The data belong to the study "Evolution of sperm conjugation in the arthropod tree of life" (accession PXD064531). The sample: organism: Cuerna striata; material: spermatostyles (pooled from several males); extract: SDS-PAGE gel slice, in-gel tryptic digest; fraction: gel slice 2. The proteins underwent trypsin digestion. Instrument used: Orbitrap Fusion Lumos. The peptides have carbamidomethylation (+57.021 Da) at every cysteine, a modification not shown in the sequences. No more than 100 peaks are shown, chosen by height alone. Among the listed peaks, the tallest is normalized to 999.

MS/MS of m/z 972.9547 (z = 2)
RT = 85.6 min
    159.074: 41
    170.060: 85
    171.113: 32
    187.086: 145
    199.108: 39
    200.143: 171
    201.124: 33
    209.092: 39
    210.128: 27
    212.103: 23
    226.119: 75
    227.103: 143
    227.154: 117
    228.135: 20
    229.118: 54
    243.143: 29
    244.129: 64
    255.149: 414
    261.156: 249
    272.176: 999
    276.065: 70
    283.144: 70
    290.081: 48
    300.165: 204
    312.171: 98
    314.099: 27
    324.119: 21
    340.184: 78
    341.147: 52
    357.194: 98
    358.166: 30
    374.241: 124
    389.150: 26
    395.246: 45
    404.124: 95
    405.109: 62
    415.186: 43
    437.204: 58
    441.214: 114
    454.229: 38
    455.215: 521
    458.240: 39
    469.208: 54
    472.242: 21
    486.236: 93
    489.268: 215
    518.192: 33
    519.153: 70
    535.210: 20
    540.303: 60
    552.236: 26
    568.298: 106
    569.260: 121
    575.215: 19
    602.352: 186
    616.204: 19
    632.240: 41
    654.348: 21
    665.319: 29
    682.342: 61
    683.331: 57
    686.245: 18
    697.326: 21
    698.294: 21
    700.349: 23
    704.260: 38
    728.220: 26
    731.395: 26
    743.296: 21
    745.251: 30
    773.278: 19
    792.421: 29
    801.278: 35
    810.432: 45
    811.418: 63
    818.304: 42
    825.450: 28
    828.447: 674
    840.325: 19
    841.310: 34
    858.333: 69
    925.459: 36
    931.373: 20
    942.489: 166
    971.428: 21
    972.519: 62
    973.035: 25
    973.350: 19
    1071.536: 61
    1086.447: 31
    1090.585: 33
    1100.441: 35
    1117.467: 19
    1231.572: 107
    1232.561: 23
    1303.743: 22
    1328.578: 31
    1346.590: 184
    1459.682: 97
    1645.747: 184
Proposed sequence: WIGEIDCENPELDINK, secure
Mods: only the fixed ones
Chemical formula: C84H129N21O30S
Mass error: +0.7 ppm
Matched intensity: 64%
Cleavages seen: 13 of 15
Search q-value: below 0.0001
Protein match: Uncharacterized protein (g.23425, A0A1B6G8Q9)
Location: 97-112
Order taken from the database: W1-I2, N15-K16
Annotated peaks:
171.113  internal-IG
199.108  internal-PE-28
201.124  internal-ID-28
209.092  internal-PE-18
212.103  internal-NP
227.103  internal-PE
228.135  internal-IN
229.118  internal-ID
244.129  y2-17
261.156  y2
272.176  a2
276.065  internal-DC
290.081  internal-CE
341.147  internal-ENP
357.194  b3
374.241  y3
389.150  internal-IDC
404.124  internal-CEN
405.109  internal-DCE
415.186  internal-GEID
454.229  internal-NPEL
455.215  internal-PELD
458.240  a4
472.242  y4-17
486.236  b4
489.268  y4
518.192  internal-EIDC
519.153  internal-DCEN
568.298  internal-PELDI
602.352  y5
682.342  internal-PELDIN
731.395  y6
810.432  y7-18
811.418  y7-17
828.447  y7
925.459  y8-17
942.489  y8
1071.536  y9
1100.441  b9-17
1117.467  b9
1231.572  y10
1328.578  y11-18
1346.590  y11
1459.682  y12
1645.747  y14